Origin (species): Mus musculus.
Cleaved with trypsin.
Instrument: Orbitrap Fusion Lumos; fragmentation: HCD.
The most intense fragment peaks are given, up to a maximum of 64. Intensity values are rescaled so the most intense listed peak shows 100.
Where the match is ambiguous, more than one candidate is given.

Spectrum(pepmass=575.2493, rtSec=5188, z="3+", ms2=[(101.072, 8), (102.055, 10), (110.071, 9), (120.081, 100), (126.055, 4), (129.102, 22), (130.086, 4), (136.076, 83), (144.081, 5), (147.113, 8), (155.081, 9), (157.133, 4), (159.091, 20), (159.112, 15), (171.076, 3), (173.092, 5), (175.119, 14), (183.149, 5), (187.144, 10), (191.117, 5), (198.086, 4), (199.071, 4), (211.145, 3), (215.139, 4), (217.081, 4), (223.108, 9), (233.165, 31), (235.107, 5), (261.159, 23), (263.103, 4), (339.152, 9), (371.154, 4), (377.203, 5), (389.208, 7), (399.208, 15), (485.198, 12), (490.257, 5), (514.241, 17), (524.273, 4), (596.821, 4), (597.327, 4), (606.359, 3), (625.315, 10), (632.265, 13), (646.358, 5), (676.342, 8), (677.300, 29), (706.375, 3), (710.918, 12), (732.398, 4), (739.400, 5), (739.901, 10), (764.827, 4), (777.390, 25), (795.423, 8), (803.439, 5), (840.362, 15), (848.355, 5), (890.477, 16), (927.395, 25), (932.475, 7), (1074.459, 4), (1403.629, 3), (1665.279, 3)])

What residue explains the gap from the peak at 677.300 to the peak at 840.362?
The gap equals 163.062 and corresponds to tyrosine (Y), which has a residue mass of 163.063.

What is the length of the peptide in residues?
Residues: 14.

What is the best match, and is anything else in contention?
QSATDFFSYYDSHR [high, 99%]

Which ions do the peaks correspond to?
a1 101.072 | Imm-H 110.071 | Imm-F 120.081 | Imm-Y 136.076 | internal AT-18 155.081 | internal AT 173.092 | y1 175.119 | b2-18 198.086 | b2-17 199.071 | internal TD 217.081 | internal FS 235.107 | internal DF 263.103 | y5^2 339.152 | b4-17 371.154 | y3 399.208 | b5-18 485.198 | y4 514.241 | b6-18 632.265 | y5 677.300 | y6 840.362 | y7 927.395 | y8 1074.459

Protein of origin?
MKIAA0225 protein (Nup205, Q6ZQG1), residues 1881 to 1894.

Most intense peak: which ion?
The peak at m/z 120.081 is the ion Imm-F, which here means the immonium ion of phenylalanine.